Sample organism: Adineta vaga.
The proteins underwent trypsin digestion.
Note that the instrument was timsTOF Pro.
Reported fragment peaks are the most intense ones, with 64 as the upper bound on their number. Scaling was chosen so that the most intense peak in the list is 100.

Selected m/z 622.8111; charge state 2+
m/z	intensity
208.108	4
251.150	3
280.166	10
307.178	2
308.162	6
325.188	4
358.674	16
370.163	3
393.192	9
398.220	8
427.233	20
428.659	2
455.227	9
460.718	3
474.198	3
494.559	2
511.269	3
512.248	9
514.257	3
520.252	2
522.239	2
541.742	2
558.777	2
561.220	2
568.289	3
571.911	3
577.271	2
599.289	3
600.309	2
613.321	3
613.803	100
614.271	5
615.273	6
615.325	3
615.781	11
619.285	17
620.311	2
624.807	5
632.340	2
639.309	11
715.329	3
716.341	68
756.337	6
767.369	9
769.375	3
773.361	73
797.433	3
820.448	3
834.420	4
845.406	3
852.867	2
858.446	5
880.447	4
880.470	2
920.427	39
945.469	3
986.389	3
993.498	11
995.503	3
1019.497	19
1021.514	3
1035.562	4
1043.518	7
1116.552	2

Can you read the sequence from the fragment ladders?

In neutral form, the 2+ precursor at m/z 622.8111 has a mass of 1243.608 Da.

In the y series, reading runs from the C-terminus and begins at water plus a proton (19.018):
y ion 393.192: +374.174 = residues left unassigned
y ion 522.239: +129.047 = E
y ion 619.285: +97.046 = P
y ion 716.341: +97.056 = P
y ion 773.361: +57.020 = G
y ion 920.427: +147.066 = F
y ion 1019.497: +99.070 = V
y ion 1116.552: +97.055 = P
From the final y ion to the full peptide (MH+): 128.06 = Q

Putting the steps together: QPVFGPPE<374.174>. This is not a full sequence.

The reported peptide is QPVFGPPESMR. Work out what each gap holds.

374.174 = SMR (calculated 374.174)
Its calculated mass is 1243.602 Da, and the precursor gives 1243.608.

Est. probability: 99%
Ions assigned: b2-H2O (208.11), b3-H2O (307.18), b3-NH3 (308.16), b3 (325.19), y6 2+ (358.67), y3 (393.19), b4-NH3 (455.23), y8 2+ (460.72), b5-H2O (511.27), b5-NH3 (512.25), y4 (522.24), y10 2+ (558.78), precursor-H2O 2+ (613.80), y5 (619.29), y6 (716.34), y7-NH3 (756.34), y7 (773.36), b8-H2O (834.42), y8 (920.43), y9 (1019.50), y10 (1116.55)